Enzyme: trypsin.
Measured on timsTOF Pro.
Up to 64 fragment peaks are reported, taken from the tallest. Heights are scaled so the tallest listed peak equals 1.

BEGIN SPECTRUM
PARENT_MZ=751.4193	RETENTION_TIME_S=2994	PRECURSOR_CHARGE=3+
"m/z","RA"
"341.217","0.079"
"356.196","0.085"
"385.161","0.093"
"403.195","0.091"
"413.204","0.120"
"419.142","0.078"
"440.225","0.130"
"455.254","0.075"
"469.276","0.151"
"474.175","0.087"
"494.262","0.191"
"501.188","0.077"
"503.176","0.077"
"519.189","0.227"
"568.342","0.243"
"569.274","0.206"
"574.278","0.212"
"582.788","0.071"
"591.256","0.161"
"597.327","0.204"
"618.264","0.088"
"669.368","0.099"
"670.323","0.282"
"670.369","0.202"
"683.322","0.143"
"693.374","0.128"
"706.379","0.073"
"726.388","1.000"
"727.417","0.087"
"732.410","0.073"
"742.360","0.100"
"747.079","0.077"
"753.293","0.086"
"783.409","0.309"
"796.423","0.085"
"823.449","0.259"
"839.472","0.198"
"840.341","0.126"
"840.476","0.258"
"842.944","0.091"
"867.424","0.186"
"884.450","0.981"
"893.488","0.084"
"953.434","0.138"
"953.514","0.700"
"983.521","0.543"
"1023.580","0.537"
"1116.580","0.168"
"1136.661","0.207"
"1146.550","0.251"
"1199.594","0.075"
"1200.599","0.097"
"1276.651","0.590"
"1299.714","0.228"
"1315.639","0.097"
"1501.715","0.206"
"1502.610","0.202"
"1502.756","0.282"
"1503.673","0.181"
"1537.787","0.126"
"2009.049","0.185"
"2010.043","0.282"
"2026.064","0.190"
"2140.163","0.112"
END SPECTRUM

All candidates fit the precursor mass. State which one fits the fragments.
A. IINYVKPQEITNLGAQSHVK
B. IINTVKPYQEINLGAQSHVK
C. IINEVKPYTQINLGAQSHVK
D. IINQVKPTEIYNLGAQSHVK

Best fit: D
b and y ions with a match: 7 for A, 7 for B, 7 for C and 13 for D.

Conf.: confident, 99%
Matched peaks:
341.22,b3
469.28,b4
568.34,b5
669.37,y6
726.39,y7
839.47,y8
842.94,y15 2+
953.51,y9
1023.58,b9
1116.58,y10
1136.66,b10
1299.71,b11
2009.05,y18-NH3
2010.04,y18-NH3 iso1
2026.06,y18